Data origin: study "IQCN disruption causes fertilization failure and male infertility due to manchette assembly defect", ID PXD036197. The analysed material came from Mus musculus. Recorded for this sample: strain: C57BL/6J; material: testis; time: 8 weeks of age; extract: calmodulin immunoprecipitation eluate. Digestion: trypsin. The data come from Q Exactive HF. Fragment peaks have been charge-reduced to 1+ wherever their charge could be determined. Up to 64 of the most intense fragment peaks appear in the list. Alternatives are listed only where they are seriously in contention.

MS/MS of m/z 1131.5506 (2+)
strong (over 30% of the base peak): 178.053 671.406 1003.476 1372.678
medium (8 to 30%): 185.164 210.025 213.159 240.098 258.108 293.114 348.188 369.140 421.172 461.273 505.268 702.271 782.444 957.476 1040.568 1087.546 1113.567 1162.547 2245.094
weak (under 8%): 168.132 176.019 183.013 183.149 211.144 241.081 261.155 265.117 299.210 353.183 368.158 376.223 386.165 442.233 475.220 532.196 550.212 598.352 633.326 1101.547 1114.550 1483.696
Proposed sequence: LVYEQEQPLSC(+57.02)DEPILSNK (very high)
Chemical formula: C98H156N24O35S
Calculated mass: 2261.0886 Da
Precursor mass error: -0.8 ppm
Intensity explained: 38%
Protein match: Phosphatidylethanolamine-binding protein 1 (Pebp1, P70296)
Labelled peaks:
  261.155 y2
  348.188 y3
  461.273 y4
  671.406 y6
  1162.547 y10
  1372.678 y12
  213.159 b2
  376.223 b3
  505.268 b4
  633.326 b5
  782.444 y7-H2O
  1483.696 y13-NH3
  185.164 a2
  368.158 internal-QEQ-H2O
  386.165 internal-QEQ
  421.172 internal-YEQ
  550.212 internal-YEQE